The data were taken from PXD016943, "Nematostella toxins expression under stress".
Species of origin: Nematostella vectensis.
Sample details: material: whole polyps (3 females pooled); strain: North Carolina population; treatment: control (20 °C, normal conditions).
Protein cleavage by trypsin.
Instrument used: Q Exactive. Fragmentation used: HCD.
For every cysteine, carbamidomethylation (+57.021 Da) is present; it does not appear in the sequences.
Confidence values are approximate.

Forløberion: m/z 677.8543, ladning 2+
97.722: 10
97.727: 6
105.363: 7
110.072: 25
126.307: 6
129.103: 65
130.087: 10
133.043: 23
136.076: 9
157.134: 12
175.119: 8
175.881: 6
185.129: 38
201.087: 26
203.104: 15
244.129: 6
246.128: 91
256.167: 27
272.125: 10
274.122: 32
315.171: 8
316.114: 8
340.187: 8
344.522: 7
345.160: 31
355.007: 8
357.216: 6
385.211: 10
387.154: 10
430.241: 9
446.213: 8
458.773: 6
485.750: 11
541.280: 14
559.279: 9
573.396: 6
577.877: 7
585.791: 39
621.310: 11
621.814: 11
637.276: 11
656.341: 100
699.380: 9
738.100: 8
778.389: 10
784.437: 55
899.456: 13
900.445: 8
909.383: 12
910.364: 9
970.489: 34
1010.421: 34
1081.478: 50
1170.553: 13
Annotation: 203.10 y2 +PS, 430.24 y4 +RA, 559.28 y5 +E, 656.34 y6 +P, 784.44 y7 +K, 899.46 y8 +D, 970.49 y9 +A, 485.75 y9++, 1170.55 y11 +AE, 585.79 y11++, 621.31 y12++ +A, 185.13 b2 +LA, 256.17 b3 +A, 385.21 b4 +E, 699.38 b7 +ADK, 541.28 b10++ +PER, 157.13 a2, 201.09 int. AE, 244.13 int. DK, 272.13 int. AAE, 316.11 int. EAD, 387.15 int. AEAD, 621.81 y12++ iso1
Best candidate: LAAEADKPERAPS
Probability correct: 0.99
Bonds covered: 11 of 12; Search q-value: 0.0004; Neutral mass: 1353.694 Da; Cleavage: one end was not made by the enzyme; Residues the ladder does not order: P12-S13